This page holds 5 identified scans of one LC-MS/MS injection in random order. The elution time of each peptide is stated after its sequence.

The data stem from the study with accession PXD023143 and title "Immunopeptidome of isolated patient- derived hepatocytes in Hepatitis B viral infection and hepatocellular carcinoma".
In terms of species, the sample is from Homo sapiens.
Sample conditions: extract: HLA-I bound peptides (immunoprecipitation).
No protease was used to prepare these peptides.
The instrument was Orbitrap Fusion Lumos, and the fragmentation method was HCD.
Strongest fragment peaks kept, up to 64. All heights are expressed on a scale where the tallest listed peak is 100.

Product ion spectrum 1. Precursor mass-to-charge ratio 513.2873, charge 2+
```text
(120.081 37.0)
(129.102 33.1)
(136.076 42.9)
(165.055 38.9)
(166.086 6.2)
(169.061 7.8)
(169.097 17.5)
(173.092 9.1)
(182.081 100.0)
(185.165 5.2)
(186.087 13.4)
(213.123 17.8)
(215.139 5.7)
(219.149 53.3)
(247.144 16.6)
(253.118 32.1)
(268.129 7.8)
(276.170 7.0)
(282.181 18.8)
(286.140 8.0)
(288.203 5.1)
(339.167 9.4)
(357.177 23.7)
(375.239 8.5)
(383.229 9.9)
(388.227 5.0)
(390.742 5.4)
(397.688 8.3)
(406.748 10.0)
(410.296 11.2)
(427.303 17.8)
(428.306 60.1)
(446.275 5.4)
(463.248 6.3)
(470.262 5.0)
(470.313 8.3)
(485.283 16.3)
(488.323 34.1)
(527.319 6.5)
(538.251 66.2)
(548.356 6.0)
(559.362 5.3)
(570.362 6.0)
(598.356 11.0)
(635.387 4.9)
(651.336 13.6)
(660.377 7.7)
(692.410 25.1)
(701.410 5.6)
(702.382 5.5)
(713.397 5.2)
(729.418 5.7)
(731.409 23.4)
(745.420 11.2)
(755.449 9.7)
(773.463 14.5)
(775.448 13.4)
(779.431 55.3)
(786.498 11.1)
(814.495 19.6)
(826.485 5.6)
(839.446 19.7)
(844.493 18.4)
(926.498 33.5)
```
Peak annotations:
  182.081 y1
  253.118 y2
  538.251 y5
  651.336 y6
  779.431 y7
  926.498 y8
  247.144 b2
  375.239 b3
  488.323 b4
  773.463 b7
  844.493 b8
  470.313 b4-H2O
  755.449 b7-H2O
  826.485 b8-H2O
  219.149 a2
  173.092 internal TA
  268.129 internal PST-H2O
  276.170 internal FK
  286.140 internal PST
  357.177 internal PSTA
  120.081 Imm-F
  136.076 Imm-Y
Best hit: VFKIPSTAY
How sure: 0.99
Lower-ranked matches: none
Recorded at 61.8 min

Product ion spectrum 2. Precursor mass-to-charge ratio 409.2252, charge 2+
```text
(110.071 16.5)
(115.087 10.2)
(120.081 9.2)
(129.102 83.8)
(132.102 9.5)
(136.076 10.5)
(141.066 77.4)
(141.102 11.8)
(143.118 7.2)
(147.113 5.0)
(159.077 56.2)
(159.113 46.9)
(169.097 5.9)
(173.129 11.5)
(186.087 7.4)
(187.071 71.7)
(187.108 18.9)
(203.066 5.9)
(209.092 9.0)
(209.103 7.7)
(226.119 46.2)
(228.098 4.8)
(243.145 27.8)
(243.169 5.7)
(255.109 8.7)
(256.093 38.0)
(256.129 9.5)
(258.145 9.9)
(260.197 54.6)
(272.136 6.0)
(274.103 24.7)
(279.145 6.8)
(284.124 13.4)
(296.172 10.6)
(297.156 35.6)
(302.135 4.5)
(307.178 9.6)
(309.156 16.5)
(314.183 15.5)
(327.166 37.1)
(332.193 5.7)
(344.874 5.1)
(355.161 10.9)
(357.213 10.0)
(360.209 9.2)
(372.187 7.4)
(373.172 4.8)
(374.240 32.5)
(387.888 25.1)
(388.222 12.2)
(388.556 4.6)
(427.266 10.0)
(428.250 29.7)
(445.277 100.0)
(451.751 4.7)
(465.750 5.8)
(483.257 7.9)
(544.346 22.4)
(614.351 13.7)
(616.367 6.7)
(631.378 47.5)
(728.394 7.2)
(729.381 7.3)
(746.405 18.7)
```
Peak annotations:
  132.102 y1
  260.197 y2
  374.240 y3
  445.277 y4
  544.346 y5
  631.378 y6
  746.405 y7
  187.071 b2
  274.103 b3
  373.172 b4
  243.169 y2-NH3
  357.213 y3-NH3
  427.266 y4-H2O
  428.250 y4-NH3
  614.351 y6-NH3
  728.394 y7-H2O
  729.381 y7-NH3
  256.093 b3-H2O
  355.161 b4-H2O
  159.077 a2
  159.113 internal SV-CO
  169.097 internal SV-H2O
  186.087 internal AN
  187.108 internal SV
  203.066 internal DS
  243.145 internal NK
  258.145 internal SVA
  284.124 internal DSV-H2O
  302.135 internal DSV
  314.183 internal ANK
  372.187 internal SVAN
Best hit: ADSVANKL
How sure: 0.99
Lower-ranked matches: none
Recorded at 34.9 min

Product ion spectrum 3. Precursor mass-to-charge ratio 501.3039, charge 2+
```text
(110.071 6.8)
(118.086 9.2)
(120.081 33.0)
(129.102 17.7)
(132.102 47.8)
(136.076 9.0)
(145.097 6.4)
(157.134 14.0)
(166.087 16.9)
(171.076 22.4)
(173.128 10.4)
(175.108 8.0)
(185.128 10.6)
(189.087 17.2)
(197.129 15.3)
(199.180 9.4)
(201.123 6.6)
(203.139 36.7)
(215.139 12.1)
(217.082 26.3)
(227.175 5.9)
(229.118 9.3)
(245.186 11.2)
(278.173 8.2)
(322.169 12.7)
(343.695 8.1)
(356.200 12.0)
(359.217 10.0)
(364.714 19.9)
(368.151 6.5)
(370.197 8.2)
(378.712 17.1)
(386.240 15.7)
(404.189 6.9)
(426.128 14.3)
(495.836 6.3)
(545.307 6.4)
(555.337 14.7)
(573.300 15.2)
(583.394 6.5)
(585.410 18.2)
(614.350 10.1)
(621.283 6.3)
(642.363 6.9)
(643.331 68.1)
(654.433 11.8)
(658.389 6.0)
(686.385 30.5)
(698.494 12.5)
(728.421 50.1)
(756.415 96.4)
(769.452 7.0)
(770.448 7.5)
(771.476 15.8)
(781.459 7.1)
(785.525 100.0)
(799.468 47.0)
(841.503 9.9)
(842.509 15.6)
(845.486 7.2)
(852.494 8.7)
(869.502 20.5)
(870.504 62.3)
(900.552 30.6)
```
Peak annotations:
  132.102 y1
  203.139 y2
  585.410 y5
  698.494 y6
  785.525 y7
  900.552 y8
  217.082 b2
  573.300 b5
  686.385 b6
  343.695 b6 2+
  799.468 b7
  870.504 b8
  185.128 y2-H2O
  781.459 b7-H2O
  852.494 b8-H2O
  189.087 a2
  545.307 a5
  658.389 a6
  771.476 a7
  842.509 a8
Best hit: TDSIRLLAL
How sure: 0.99
Lower-ranked matches: none
Recorded at 77.2 min

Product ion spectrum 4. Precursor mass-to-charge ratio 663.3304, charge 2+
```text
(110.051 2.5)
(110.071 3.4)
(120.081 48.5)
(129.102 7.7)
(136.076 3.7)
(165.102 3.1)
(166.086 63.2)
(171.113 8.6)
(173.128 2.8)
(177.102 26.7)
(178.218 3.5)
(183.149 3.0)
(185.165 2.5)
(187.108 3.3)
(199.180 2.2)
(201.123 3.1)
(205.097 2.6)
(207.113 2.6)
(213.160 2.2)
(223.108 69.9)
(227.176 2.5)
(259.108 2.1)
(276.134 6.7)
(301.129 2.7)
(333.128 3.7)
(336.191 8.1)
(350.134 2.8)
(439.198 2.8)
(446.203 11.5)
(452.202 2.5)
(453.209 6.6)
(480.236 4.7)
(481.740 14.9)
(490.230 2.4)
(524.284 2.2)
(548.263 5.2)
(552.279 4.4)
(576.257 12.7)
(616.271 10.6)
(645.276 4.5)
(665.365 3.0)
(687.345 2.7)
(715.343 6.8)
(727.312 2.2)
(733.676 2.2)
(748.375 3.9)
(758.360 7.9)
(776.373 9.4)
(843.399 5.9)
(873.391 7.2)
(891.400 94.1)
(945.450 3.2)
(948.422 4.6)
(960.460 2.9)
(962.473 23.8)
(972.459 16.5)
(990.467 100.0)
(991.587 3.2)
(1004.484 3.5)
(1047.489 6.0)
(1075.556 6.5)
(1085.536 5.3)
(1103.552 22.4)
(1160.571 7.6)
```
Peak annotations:
  166.086 y1
  223.108 y2
  336.191 y3
  276.134 b2
  439.198 b3
  576.257 b4
  776.373 b6
  891.400 b7
  446.203 b7 2+
  990.467 b8
  1103.552 b9
  552.279 b9 2+
  1160.571 b10
  205.097 y2-H2O
  259.108 b2-NH3
  645.276 b5-H2O
  758.360 b6-H2O
  873.391 b7-H2O
  972.459 b8-H2O
  1085.536 b9-H2O
  548.263 a4
  748.375 a6
  962.473 a8
  1075.556 a9
  171.113 internal IG
  173.128 internal SL-CO
  185.165 internal VI-CO
  201.123 internal SL
  213.160 internal VI
  301.129 internal YH
  453.209 internal HSLD
  110.071 Imm-H
  120.081 Imm-F
  136.076 Imm-Y
Best hit: FQYHSLDVIGF
How sure: 0.95
Lower-ranked matches: none
Recorded at 82.0 min

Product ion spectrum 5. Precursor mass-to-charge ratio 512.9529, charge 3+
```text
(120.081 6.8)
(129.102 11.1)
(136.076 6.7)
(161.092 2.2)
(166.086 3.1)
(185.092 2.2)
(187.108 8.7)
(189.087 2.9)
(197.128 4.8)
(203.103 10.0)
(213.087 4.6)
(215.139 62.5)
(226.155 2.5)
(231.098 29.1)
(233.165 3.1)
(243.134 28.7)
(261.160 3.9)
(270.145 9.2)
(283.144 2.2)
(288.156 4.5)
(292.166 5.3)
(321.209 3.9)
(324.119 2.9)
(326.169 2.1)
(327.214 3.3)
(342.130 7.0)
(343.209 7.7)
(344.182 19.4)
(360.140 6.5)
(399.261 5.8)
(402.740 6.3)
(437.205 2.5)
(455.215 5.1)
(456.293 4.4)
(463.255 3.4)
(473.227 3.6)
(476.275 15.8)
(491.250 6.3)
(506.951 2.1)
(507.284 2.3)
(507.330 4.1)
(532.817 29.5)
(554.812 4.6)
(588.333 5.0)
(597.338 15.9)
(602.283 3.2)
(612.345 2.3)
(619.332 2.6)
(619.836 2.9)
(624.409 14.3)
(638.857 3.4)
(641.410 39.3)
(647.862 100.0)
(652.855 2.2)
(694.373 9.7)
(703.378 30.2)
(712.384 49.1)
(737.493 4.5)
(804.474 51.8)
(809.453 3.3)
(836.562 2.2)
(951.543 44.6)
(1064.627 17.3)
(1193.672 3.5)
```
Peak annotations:
  187.108 y2
  343.209 y3
  456.293 y4
  641.410 y6
  321.209 y6 2+
  804.474 y7
  402.740 y7 2+
  951.543 y8
  476.275 y8 2+
  1064.627 y9
  532.817 y9 2+
  1193.672 y10
  597.338 y10 2+
  647.862 y11 2+
  712.384 y12 2+
  243.134 b2
  344.182 b3
  473.227 b4
  588.333 y10-H2O 2+
  638.857 y11-H2O 2+
  703.378 y12-H2O 2+
  326.169 b3-H2O
  455.215 b4-H2O
  215.139 a2
  506.951 precursor-H2O 3+
  203.103 internal ET-CO
  213.087 internal ET-H2O
  231.098 internal ET
  233.165 internal LF-CO
  261.160 internal LF
  292.166 internal YK
  327.214 internal GIR
  342.130 internal ETE-H2O
  360.140 internal ETE
  491.250 internal TELF
  120.081 Imm-F
  136.076 Imm-Y
  507.284 precursor-H2O 3+ M+1
Best hit: LETELFYKGIRPA
How sure: 0.99
Lower-ranked matches: none
Probable second peptide in the scan: TSVLPKPALV/2 at m/z 512.82, with b2 189.087, b3 288.156, y4 399.261, y6 624.409, y7 737.493, y8 836.562
Recorded at 62.5 min